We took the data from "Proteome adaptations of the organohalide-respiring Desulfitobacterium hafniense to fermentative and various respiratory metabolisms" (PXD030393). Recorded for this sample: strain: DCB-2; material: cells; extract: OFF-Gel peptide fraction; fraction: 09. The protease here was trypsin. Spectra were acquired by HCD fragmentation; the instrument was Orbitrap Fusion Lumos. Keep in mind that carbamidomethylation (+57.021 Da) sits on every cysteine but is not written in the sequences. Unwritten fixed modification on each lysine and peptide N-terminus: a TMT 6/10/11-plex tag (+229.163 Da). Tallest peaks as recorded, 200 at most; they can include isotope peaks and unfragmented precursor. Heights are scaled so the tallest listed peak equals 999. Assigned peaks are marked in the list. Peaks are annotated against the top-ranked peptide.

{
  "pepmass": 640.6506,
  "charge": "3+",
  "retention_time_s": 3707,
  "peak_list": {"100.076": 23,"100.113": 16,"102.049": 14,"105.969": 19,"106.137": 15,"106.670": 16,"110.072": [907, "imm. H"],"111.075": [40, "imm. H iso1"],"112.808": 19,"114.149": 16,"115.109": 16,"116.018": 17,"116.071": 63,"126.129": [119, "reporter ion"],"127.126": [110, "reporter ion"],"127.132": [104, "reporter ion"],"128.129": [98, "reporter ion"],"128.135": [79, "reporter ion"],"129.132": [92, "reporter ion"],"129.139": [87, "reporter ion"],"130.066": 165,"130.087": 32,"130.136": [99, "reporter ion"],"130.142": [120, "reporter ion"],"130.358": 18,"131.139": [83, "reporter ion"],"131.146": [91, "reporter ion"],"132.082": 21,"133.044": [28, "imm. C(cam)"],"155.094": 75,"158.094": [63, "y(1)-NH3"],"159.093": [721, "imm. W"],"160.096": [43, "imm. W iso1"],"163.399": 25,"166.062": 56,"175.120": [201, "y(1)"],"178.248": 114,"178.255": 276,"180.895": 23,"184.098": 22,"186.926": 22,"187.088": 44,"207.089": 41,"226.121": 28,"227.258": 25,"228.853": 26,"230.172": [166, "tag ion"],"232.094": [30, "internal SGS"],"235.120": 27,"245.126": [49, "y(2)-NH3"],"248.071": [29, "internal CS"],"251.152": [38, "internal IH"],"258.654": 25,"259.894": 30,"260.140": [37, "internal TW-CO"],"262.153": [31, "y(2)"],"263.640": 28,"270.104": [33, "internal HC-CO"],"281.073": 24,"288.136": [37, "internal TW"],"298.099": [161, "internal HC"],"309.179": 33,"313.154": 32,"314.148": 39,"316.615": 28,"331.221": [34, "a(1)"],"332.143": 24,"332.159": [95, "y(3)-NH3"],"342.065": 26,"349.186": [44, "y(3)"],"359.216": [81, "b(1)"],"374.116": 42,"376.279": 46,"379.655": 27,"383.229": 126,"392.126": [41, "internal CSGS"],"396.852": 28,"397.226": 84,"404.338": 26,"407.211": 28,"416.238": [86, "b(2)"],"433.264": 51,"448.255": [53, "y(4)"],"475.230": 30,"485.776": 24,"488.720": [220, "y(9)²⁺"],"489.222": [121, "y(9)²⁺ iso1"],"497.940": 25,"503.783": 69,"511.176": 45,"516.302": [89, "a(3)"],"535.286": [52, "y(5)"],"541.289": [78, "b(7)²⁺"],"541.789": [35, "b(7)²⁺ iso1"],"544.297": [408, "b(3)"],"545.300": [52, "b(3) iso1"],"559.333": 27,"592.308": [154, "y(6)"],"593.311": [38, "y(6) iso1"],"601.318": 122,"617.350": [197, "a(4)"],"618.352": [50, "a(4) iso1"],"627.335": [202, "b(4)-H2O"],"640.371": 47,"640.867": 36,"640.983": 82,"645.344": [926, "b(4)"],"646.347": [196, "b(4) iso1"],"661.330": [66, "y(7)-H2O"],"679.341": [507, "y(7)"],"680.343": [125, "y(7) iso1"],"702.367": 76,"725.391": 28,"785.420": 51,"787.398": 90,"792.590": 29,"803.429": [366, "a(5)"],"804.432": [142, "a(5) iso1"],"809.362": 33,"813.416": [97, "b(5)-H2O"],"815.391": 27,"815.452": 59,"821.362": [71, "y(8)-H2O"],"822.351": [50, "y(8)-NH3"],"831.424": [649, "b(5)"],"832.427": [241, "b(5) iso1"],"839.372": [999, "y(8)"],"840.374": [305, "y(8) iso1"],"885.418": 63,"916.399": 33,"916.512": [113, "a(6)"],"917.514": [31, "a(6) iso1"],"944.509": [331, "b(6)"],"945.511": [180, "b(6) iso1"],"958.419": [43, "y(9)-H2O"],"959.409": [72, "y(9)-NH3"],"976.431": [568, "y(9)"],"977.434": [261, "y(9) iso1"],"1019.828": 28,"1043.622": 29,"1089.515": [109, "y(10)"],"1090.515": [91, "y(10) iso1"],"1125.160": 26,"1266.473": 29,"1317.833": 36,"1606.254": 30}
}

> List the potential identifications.
1) EGQTWIHCSGSVSSR [99%]

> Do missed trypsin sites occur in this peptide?
None.

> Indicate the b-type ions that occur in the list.
b1, b2, b3, b4, b5, b6 and b7.

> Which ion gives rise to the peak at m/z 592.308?
For m/z 592.308, the assignment is y(6): the last 6 residues (GSVSSR), charge 1+.

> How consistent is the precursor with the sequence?
The calculated m/z is 640.6459, so the error is +7.3 ppm.